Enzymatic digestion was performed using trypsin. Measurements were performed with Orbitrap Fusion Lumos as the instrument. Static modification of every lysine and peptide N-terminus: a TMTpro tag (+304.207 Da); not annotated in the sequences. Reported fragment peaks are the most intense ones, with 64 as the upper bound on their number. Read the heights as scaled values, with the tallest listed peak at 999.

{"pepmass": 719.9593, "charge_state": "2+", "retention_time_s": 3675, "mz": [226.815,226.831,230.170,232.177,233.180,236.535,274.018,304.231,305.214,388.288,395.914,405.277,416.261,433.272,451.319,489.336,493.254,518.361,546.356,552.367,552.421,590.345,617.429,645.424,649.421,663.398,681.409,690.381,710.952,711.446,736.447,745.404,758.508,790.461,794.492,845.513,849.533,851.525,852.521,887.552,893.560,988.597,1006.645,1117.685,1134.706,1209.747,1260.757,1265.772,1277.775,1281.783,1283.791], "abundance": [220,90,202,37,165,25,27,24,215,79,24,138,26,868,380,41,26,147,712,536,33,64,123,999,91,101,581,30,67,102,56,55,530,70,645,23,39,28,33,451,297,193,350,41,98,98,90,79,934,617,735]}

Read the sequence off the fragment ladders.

Since the precursor at m/z 719.9593 has charge 2+, its neutral mass is 1437.904 Da.

y fragments, read from the C-terminus, starting with one water and one proton (19.018):
y1 451.319: +432.301 = K(+304.21)
y2 552.367: +101.048 = T
y3 681.409: +129.042 = E
y4 794.492: +113.083 = L/I
y5 893.560: +99.068 = V
y6 1006.645: +113.085 = L/I
End of the y ladder to MH+: 432.27 = Q with the terminal +304.21

b-ion series, N-terminus onward, starting at 1.007 (a proton):
b1 433.272: +432.265 = Q with the terminal +304.21
b2 546.356: +113.084 = L/I
b3 645.424: +99.068 = V
b4 758.508: +113.084 = L/I
b5 887.552: +129.044 = E
b6 988.597: +101.045 = T
What remains between the final b ion and the whole peptide (MH+, less water)? 432.30 = K(+304.21)

Peptide match QLVIETK; calc. mass 1437.905 Da. These steps cannot tell L from I.

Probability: 99%
Peaks accounted for:
* 451.32 = y1
* 552.37 = y2
* 681.41 = y3
* 794.49 = y4
* 893.56 = y5
* 1006.65 = y6
* 433.27 = b1
* 546.36 = b2
* 645.42 = b3
* 758.51 = b4
* 887.55 = b5
* 988.60 = b6
* 663.40 = y3-18
* 405.28 = a1
* 518.36 = a2
* 617.43 = a3
* 710.95 = p-18(2+)
* 711.45 = p-17(2+)
* 305.21 = cleaved tag
Looks chimeric with: GLDLSPTK [z=2] - b3 590.35, y3 649.42, y4 736.45, b5 790.46, y5 849.53